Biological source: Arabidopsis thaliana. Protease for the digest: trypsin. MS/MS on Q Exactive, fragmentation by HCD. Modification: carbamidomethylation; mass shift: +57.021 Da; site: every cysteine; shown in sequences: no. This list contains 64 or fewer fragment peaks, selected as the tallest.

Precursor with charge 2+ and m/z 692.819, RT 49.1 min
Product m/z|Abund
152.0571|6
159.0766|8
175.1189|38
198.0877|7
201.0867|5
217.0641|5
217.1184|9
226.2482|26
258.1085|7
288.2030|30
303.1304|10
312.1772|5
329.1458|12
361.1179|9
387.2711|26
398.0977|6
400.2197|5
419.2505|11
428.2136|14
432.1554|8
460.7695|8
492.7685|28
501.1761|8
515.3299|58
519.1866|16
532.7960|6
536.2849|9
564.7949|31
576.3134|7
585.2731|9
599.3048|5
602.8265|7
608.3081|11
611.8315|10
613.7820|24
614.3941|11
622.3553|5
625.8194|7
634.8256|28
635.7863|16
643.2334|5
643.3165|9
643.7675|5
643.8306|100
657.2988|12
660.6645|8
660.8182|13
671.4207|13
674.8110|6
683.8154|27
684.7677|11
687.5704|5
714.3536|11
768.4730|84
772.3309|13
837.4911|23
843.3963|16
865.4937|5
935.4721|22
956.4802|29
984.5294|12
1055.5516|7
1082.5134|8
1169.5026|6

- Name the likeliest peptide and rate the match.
  * ASGSM[Oxidation]S[Phospho]PGVQVLR, probability 0.99

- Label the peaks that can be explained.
  159.08	b(2)
175.12	y(1)
198.09	b(3)-H2O
288.20	y(2)
303.13	b(4)
387.27	y(3)
419.25	y(8)-H3PO4(2+)
432.16	b(5)-H2O
492.77	y(9)-H3PO4(2+)
515.33	y(4)
519.19	b(6)-H3PO4
536.28	y(10)-H3PO4(2+)
564.79	y(11)-H3PO4(2+)
585.27	y(10)(2+)
608.31	y(12)-H3PO4(2+)
613.78	y(11)(2+)
614.39	y(5)
643.83	parent-H3PO4(2+)
657.30	y(12)(2+)
660.82	parent-CH4SO(2+)
671.42	y(6)
683.82	parent-H2O(2+)
768.47	y(7)
772.33	b(9)-H3PO4
837.49	y(8)-H3PO4
935.47	y(8)
984.53	y(9)-H3PO4
1082.51	y(9)

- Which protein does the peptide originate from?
  Golgi SNAP receptor complex member 1-2 (GOS12, O22151), residues 159 to 171; number of other genes with the same peptide: 1.

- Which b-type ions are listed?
  b2 and b4.